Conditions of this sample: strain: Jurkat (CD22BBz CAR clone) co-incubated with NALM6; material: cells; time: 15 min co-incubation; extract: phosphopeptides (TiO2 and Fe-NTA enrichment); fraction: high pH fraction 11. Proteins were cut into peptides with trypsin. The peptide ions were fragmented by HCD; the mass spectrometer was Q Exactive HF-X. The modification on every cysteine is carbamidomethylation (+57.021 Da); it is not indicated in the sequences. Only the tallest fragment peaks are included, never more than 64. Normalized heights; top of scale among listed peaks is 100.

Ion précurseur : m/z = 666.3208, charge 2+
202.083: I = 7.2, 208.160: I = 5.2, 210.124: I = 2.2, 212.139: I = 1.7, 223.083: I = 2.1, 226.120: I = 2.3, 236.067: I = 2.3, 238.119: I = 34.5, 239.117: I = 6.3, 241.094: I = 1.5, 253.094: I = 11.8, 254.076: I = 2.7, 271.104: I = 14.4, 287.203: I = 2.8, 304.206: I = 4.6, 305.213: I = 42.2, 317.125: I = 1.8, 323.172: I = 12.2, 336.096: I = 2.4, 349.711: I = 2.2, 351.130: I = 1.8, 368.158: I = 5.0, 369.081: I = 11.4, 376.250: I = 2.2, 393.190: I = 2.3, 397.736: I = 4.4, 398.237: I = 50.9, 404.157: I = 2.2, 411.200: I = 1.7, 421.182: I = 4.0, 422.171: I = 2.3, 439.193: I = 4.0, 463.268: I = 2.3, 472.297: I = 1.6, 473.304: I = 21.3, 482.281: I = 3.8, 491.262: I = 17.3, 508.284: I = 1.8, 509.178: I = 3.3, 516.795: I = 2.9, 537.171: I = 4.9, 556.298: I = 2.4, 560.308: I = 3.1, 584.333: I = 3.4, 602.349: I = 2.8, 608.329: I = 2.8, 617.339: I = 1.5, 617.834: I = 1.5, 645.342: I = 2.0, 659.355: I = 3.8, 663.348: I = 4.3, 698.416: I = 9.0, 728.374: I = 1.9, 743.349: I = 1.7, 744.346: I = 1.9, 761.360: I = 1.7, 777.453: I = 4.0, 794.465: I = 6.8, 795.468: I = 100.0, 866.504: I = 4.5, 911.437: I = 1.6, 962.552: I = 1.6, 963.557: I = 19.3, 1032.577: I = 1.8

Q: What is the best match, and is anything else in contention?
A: NSS(+79.97)PAPPQPAPGK(+4.03)
Reliability: high, 99%

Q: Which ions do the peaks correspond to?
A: 202.08 (b_2), 208.16 (y_2), 226.12 (PQ internal), 271.10 (b_3-H3PO4), 287.20 (y_3-H2O), 305.21 (y_3), 323.17 (PPQ internal), 336.10 (S(+79.97)PA internal), 349.71 (y_7++), 368.16 (b_4-H3PO4), 369.08 (b_3), 376.25 (y_4), 398.24 (y_8++), 439.19 (b_5-H3PO4), 473.30 (y_5), 482.28 (y_10++), 491.26 (PAPPQ internal), 509.18 (a_5), 516.80 (y_11-H3PO4++), 537.17 (b_5), 560.31 (y_12-H3PO4++), 584.33 (y_6-NH3), 698.42 (y_7), 761.36 (b_8-H3PO4), 795.47 (y_8), 866.50 (y_9), 963.56 (y_10), 1032.58 (y_11-H3PO4)

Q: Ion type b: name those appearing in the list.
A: b2, b3 and b5.

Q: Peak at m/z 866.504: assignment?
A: That's y_9 at m/z 866.504, in other words the last 9 residues (APPQPAPGK), charge 1+.